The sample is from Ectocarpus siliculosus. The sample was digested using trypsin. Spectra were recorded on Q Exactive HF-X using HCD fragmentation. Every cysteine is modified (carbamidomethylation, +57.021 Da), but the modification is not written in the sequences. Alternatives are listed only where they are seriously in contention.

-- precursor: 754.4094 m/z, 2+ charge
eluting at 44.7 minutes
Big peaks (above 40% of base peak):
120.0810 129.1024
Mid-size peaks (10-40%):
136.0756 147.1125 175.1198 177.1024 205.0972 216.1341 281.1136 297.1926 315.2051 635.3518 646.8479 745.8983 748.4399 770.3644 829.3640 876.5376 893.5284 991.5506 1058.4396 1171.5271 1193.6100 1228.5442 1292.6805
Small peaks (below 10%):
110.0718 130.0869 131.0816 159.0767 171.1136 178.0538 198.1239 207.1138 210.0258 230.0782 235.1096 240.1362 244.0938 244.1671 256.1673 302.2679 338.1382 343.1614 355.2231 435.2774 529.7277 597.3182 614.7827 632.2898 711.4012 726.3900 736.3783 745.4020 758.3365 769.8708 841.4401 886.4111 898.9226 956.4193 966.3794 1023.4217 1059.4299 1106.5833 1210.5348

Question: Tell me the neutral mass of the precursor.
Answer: 1506.804 Da [(m/z − 1.00728) × 2].

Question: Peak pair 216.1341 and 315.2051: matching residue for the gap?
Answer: With a residue mass of 99.0684, valine (V) matches the gap of 99.0710.

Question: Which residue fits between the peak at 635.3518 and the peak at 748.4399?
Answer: The gap is 113.0881, which matches leucine or isoleucine (L/I), residue mass 113.0841.

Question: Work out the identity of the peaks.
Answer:
Imm-F	120.0810
y1	175.1198
b2-18	198.1239
b2	216.1341
b3-18	297.1926
b3	315.2051
y3	435.2774
y10^2+	597.3182
b6	632.2898
y5	635.3518
y11^2+	646.8479
parent-18^2+	745.4020
parent-17^2+	745.8983
y6	748.4399
y7	876.5376
y8	991.5506
y9	1106.5833
y10	1193.6100
y11	1292.6805

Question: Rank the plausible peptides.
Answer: SKVSDDKLAEFIR - near certain, 99%

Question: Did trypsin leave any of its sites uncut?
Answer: 2, located after K2 and K7.

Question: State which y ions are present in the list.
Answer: y1, y3, y5, y6, y7, y8, y9, y10 and y11.